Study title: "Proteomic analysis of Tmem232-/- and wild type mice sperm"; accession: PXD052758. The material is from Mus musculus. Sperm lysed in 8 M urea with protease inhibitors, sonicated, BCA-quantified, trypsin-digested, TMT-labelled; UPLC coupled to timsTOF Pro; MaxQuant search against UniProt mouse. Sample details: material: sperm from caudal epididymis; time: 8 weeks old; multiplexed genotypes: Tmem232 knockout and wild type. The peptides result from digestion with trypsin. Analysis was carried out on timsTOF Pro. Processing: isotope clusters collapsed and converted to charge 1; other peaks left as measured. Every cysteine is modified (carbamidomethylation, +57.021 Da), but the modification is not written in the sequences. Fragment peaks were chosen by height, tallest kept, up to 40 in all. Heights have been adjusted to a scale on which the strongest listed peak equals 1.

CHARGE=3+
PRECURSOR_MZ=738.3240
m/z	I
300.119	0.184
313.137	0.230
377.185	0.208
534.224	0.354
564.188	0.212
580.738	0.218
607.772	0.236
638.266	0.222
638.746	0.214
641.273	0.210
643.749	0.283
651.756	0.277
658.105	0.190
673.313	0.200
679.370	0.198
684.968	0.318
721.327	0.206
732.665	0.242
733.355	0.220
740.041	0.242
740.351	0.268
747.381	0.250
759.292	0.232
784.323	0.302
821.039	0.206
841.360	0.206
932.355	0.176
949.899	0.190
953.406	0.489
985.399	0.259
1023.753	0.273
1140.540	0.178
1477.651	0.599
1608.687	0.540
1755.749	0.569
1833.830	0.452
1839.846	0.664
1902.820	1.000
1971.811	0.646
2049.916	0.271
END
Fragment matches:
b10^2	638.266
y6-17	673.313
b16^2	985.399
y14	1608.687
y15	1755.749
y16	1902.820
Leading candidate: YFFFHHSHGDTM(ox)TVMDPK
Match probability: 0.50
Alternative assignments: YFFFHHSHGDTMTVM(ox)DPK, probability 0.35
The peaks do not settle the modification site.
Source protein: Carboxypeptidase Q (Cpq, Q9WVJ3) | Position in protein: 427-444 | Taxon: Mus musculus | Neutral mass: 2211.950 Da